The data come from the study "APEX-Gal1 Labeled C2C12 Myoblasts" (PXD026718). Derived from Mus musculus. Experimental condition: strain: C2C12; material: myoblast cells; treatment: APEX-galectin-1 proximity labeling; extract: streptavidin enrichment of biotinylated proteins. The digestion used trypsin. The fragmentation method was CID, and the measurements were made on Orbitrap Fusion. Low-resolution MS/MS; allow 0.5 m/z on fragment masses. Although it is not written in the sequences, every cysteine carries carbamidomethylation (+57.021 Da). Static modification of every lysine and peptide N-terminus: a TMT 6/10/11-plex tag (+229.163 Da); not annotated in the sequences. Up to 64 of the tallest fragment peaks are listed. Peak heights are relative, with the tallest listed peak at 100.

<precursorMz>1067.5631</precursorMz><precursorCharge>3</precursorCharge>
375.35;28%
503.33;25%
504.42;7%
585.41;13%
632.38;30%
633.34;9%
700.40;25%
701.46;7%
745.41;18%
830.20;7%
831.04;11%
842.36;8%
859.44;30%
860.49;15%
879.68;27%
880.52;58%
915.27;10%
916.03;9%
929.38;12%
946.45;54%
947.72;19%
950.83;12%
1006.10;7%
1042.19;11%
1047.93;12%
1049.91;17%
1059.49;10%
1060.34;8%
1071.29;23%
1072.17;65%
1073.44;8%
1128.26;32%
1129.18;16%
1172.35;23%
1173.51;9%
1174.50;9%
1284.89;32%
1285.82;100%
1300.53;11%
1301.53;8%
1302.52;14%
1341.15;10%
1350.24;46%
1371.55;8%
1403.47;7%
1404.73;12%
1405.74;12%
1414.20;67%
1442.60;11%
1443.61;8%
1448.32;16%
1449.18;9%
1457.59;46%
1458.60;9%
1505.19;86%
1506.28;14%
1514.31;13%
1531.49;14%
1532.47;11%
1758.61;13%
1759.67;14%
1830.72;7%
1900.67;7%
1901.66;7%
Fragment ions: y3 +SLR 375.35; y4 +Q 503.33; y5 +E 632.38; y6 +L 745.41; y7 +N 859.44; y8 +S 946.45; y9 +L 1059.49; b3 +LLE 585.41; b4 +D 700.40; b7 +PM(ox)E 1073.44; b9 +TQ 1302.52; b14^2+ 915.27; b15^2+ +A 950.83; b18^2+ +QLL 1128.26; b21^2+ +SNL 1284.89; b23^2+ +EQ 1414.20; b24^2+ +S 1457.59; y7-NH3 842.36; y8-NH3 929.38; b16-H2O^2+ 1006.10; b23-H2O^2+ 1404.73; b24-H2O^2+ 1448.32; y4 isotope 504.42; y5 isotope 633.34; b4 isotope 701.46; y7 isotope 860.49; y9 isotope 1060.34
Candidates, best first: {"LLEDPM(ox)ETQTQQVAAQLLSNLEQSLR": "firm, 99%"}
Formula: C133[13C]4H231N36[15N]O48S; Monoisotopic mass: 3199.6597 Da; Bond coverage: 14 of 25; Source protein: Adhesion G protein-coupled receptor E5 (Adgre5, Q9Z0M6); Location: 312-337; Species: Mus musculus; Residues whose order the peaks leave open: L1-E3, P5-E7, T8-Q9, T10-A14, Q16-L17, L25-R26